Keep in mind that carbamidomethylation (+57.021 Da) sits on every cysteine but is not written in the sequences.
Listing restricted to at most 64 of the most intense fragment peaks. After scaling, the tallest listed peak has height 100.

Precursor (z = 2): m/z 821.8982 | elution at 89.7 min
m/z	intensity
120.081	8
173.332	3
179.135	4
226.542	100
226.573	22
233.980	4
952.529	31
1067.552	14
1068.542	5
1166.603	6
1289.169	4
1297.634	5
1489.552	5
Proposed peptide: SGGGSMVDPLTFAFTR
Estimated confidence: low
Precursor neutral mass: 1641.782 Da
Annotated peaks: F immonium 120.081, y8 952.529, y9 1067.552, y10 1166.603

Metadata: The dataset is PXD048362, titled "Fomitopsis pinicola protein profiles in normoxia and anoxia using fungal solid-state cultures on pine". Sample organism: Fomitopsis pinicola. Protease for the digest: trypsin. Source instrument: Orbitrap Exploris 480.